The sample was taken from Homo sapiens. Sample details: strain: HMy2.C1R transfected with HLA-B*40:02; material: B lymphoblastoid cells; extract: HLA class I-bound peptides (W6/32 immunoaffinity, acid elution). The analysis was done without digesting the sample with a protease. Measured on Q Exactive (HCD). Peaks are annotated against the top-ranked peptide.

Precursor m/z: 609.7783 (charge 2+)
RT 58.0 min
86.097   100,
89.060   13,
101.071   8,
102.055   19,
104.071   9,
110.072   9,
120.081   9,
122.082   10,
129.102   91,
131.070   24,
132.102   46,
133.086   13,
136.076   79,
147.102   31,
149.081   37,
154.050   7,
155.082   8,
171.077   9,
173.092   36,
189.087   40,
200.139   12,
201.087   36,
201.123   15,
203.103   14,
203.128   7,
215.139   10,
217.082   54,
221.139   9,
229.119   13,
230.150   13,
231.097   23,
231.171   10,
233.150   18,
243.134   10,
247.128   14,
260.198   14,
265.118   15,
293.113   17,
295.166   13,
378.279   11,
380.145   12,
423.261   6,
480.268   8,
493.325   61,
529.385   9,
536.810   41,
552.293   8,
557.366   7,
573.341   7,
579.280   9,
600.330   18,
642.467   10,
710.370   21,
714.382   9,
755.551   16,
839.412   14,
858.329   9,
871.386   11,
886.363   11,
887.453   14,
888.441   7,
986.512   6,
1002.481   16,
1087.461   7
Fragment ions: 132.102 y1 | 295.166 y2 | 423.261 y3 | 710.370 y6 | 839.412 y7 | 1002.481 y8 | 217.082 b2 | 380.145 b3 | 1087.461 b9 | 189.087 a2 | 86.097 imm(L/I) | 102.055 imm(E) | 136.076 imm(Y)
Candidates, best first:
- SEYESEAKYL - 99%
PTMs: none | Mass error: -2.6 ppm | Cleavages seen: 6 of 9 | Protein: HAUS augmin-like complex subunit 1 (HAUS1, Q96CS2) | Protein positions: 63-72 | Stretches of unproven order: S1-E2, S5-A7